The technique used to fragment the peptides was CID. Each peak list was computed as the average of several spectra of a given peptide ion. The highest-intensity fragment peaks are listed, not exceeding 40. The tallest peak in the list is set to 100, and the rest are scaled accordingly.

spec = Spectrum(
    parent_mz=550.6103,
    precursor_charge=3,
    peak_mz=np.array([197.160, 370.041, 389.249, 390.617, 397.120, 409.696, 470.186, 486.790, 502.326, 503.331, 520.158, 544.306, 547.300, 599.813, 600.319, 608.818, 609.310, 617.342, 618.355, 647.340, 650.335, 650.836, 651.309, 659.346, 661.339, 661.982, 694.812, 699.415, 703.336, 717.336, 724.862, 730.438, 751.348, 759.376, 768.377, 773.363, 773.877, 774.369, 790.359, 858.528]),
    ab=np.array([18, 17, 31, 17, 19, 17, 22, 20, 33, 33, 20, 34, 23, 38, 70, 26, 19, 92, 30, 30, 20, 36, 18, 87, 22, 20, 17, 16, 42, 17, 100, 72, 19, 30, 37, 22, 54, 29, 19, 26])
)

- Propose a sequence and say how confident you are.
  NSMTEDNKLDILTR (confident, 99%)

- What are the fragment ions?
  389.25 [y3+] | 486.79 [y8++] | 502.33 [y4+] | 544.31 [y9++] | 599.81 [y10-H2O++] | 600.32 [y5-NH3+] | 608.82 [y10++] | 609.31 [y10++ isotope] | 617.34 [y5+] | 618.36 [y5+ isotope] | 650.34 [y11-H2O++] | 650.84 [y11-NH3++] | 659.35 [y11++] | 724.86 [y12++] | 730.44 [y6+] | 759.38 [y13-H2O++] | 768.38 [y13++] | 858.53 [y7+]

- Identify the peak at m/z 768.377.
  m/z 768.377 is due to y13++, that is, the last 13 residues (SMTEDNKLDILTR), charge 2+.